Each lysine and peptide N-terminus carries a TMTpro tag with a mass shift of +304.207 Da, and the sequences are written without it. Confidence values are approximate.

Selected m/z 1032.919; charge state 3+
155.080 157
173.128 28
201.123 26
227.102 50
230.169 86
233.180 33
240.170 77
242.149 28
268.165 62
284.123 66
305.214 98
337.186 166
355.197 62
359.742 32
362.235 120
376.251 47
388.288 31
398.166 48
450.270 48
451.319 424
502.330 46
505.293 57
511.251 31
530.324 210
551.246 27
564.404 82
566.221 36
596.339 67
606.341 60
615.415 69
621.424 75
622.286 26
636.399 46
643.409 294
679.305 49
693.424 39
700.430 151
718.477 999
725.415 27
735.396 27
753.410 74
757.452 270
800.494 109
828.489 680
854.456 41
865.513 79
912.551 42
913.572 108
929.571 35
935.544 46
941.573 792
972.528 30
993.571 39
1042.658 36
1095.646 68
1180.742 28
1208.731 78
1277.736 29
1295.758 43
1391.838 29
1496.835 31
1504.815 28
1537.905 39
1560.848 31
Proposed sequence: GPAIGGALPGISIQGPEGNLQM[Oxidation]PGIK - 0.99
Modifications: oxidation on M22; Molecular formula: C125[13C]14H232N32[15N]4O40S; Calculated monoisotopic mass: 3095.7298 Da; Explained intensity: 82%; Bonds covered: 17 of 25; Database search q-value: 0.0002; Measured neutral mass: 3095.735 Da
Peak assignments: 155.08 [internal-PG]; 173.13 [internal-IS-CO]; 201.12 [internal-IS]; 227.10 [internal-PE]; 242.15 [internal-IQ]; 268.17 [internal-LPG]; 284.12 [internal-GPE]; 305.21 [intact tag]; 355.20 [internal-PGIS]; 359.74 [y4(2+)]; 362.24 [b1]; 398.17 [internal-PEGN]; 451.32 [y1]; 502.33 [a3]; 511.25 [internal-PEGNL]; 530.32 [b3]; 564.40 [y2]; 596.34 [internal-PGISIQ]; 615.42 [a4]; 621.42 [y3]; 643.41 [b4]; 700.43 [b5]; 718.48 [y4]; 757.45 [b6]; 800.49 [a7]; 828.49 [b7]; 865.51 [y5]; 913.57 [a8]; 929.57 [y6-CH4SO]; 941.57 [b8]; 993.57 [y6]; 1042.66 [y7-CH4SO]; 1095.65 [b10]; 1180.74 [a11]; 1208.73 [b11]; 1295.76 [b12]; 1496.84 [y12-CH4SO]; 1560.85 [y12]

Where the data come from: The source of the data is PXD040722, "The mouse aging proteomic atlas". Sampled organism(s): Mus musculus. Recorded for this sample: strain: C57BL/6J; genotype: wild type; mixed in run: ages 6, 15, 24 and 30 months. Proteolysis was carried out with trypsin. The measurements were made on Orbitrap Fusion Lumos.